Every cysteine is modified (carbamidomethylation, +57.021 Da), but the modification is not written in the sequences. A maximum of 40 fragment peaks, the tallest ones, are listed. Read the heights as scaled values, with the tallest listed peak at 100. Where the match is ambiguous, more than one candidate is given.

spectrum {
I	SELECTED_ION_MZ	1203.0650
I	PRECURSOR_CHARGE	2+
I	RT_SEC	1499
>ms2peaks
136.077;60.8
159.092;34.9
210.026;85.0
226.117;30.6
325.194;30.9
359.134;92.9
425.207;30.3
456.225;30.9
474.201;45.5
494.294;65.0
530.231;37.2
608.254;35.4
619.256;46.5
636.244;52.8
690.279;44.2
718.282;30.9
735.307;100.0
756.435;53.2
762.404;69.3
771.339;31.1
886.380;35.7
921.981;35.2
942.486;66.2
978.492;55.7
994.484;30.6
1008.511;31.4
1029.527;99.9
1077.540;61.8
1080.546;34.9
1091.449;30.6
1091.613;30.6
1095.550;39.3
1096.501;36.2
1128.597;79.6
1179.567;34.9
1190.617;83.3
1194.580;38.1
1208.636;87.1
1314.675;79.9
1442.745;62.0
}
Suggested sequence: DGWYNVGGNQWVSGEYVTFVK, probability 99%
Modified residues: none
Monoisotopic mass: 2404.1124 Da
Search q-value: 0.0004
Neutral mass: 2404.115 Da
Peaks accounted for: 494.294 is y4; 756.435 is y6; 942.486 is y8; 1029.527 is y9; 1128.597 is y10; 1314.675 is y11; 1442.745 is y12; 359.134 is b3; 636.244 is b5; 735.307 is b6; 1091.449 is b10; 718.282 is b6-NH3; 136.077 is imm Y; 159.092 is imm W

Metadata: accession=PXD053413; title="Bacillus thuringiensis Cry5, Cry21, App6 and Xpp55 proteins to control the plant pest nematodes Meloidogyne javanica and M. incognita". The sample analysed here came from Bacillus thuringiensis. The digestion used trypsin. The spectra were recorded on TripleTOF 6600.